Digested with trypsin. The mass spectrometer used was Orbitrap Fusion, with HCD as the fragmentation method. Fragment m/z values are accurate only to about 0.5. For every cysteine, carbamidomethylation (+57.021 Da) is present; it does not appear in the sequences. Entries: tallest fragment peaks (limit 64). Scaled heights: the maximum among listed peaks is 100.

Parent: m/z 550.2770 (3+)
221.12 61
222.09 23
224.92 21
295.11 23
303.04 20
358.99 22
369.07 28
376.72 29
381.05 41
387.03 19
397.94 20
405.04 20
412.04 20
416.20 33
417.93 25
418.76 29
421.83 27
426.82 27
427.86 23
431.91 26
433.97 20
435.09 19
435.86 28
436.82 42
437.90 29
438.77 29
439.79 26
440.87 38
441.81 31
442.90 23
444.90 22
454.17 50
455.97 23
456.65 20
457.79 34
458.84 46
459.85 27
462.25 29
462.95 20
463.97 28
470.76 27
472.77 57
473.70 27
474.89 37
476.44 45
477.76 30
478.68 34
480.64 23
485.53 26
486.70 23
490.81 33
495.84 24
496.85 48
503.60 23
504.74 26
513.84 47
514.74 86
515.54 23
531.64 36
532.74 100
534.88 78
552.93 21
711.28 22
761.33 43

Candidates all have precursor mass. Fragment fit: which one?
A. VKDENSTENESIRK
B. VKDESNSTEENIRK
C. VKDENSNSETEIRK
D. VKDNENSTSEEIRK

Answer D: VKDNENSTSEEIRK. Ion matches (b and y): 6 for A, 6 for B, 7 for C and 10 for D.

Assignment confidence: 0.99
Peaks accounted for:
| m/z | ion |
|---|---|
| 303.04 | y2 |
| 416.20 | y3 |
| 431.91 | y7²⁺ |
| 444.90 | b8²⁺ |
| 532.74 | y9²⁺ |
| 552.93 | b10²⁺ |
| 711.28 | y12²⁺ |
| 761.33 | y6 |